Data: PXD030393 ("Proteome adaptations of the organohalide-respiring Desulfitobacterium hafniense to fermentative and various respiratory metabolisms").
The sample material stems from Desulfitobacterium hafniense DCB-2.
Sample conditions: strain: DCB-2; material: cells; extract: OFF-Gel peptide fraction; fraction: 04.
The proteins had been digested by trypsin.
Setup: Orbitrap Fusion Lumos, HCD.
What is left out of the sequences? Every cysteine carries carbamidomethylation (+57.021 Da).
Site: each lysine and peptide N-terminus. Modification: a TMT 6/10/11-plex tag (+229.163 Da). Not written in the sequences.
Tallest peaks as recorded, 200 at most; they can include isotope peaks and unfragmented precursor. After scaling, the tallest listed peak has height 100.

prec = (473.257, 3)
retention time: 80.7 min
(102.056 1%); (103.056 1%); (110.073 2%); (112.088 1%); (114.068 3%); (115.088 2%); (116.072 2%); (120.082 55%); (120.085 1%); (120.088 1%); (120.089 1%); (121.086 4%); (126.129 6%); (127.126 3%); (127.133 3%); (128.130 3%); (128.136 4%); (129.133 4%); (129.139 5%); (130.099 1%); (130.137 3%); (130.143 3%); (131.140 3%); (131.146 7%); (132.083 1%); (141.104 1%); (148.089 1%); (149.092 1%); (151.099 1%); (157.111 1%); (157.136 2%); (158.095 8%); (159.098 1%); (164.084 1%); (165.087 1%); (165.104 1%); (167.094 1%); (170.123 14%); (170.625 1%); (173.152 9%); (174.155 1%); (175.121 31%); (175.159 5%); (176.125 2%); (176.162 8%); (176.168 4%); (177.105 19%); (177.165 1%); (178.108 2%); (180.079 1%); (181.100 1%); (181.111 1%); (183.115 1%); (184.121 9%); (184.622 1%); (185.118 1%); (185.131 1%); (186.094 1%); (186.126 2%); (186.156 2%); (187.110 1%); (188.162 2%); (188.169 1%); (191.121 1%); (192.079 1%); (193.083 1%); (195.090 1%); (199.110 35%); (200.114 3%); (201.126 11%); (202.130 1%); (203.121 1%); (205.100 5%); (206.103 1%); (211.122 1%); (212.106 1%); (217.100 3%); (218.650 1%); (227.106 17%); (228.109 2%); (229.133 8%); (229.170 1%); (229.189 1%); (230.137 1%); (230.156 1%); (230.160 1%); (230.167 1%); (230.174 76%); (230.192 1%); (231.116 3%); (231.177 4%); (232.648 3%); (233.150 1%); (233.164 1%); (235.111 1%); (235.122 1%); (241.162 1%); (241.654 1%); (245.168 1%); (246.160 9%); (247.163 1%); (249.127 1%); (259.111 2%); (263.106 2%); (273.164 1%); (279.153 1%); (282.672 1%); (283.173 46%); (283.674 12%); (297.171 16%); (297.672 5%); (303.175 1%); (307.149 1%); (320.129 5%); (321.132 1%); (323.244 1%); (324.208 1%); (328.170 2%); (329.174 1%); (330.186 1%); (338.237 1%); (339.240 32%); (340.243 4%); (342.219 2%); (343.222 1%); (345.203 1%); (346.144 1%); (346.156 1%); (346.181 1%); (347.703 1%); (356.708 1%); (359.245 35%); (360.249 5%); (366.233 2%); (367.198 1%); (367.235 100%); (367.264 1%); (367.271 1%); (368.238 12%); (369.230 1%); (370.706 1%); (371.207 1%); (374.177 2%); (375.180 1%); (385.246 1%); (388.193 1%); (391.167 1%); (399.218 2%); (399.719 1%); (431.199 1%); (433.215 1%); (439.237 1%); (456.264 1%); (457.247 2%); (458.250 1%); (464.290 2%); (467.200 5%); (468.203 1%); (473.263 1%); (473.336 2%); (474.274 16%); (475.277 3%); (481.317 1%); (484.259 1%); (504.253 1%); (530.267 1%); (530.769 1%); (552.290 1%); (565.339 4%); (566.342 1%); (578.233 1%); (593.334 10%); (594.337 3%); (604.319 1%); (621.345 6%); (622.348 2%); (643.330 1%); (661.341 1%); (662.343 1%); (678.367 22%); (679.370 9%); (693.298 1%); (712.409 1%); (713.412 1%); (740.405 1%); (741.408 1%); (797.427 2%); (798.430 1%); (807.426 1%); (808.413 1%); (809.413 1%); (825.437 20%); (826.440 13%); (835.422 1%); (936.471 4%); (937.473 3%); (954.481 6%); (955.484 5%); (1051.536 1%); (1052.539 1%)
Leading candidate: HPEFGFDIAR
Posterior probability: 99%
Formula: C63[13C]4H97N16[15N]O17 | Matched intensity: 77% | Cleavages seen: 8 of 9 | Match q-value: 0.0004 | From protein: Succinate--CoA ligase (ADP-forming) (Dhaf_3089, B8G051) | Taxon: Desulfitobacterium hafniense | Order not fixed by the main ion series: F6-D7
Matched peaks:
mz,ion
102.056,imm. E
110.073,imm. H
112.088,imm. R-NH3
120.082,imm. F
126.129,reporter
127.126,reporter
127.133,reporter
128.130,reporter
128.136,reporter
129.133,reporter
129.139,reporter
130.137,reporter
130.143,reporter
131.140,reporter
131.146,reporter
157.111,y1-H2O
157.136,IA-CO internal
158.095,y1-NH3
159.098,y1-NH3 13C
175.121,y1
176.125,y1 13C
177.105,FG-CO internal
178.108,FG-CO internal 13C
184.121,b1++
184.622,b1++ 13C
185.131,IA internal
199.110,PE-CO internal
200.114,PE-CO internal 13C
205.100,FG internal
206.103,FG internal 13C
227.106,PE internal
228.109,PE internal 13C
229.133,y2-NH3
230.137,y2-NH3 13C
230.174,cleaved tag
231.177,cleaved tag 13C
232.648,b2++
233.150,b2++ 13C
235.111,FD-CO internal
246.160,y2
247.163,y2 13C
263.106,FD internal
297.171,b3++
297.672,b3++ 13C
320.129,GFD internal
321.132,GFD internal 13C
339.240,a1
340.243,a1 13C
342.219,y3-NH3
343.222,y3-NH3 13C
359.245,y3
360.249,y3 13C
367.235,b1
368.238,b1 13C
370.706,b4++
371.207,b4++ 13C
374.177,PEF internal
375.180,PEF internal 13C
399.218,b5++
399.719,b5++ 13C
431.199,PEFG internal
433.215,GFDI internal
456.264,y4-H2O
457.247,y4-NH3
458.250,y4-NH3 13C
464.290,b2
467.200,FGFD internal
468.203,FGFD internal 13C
473.263,precursor+++
530.267,b7++
530.769,b7++ 13C
565.339,a3
566.342,a3 13C
593.334,b3
594.337,b3 13C
604.319,y5-NH3
621.345,y5
622.348,y5 13C
661.341,y6-NH3
662.343,y6-NH3 13C
678.367,y6
679.370,y6 13C
693.298,PEFGFD internal
712.409,a4
713.412,a4 13C
740.405,b4
741.408,b4 13C
797.427,b5
798.430,b5 13C
807.426,y7-H2O
808.413,y7-NH3
809.413,y7-NH3 13C
825.437,y7
826.440,y7 13C
936.471,y8-H2O
937.473,y8-H2O 13C
954.481,y8
955.484,y8 13C
1051.536,y9
1052.539,y9 13C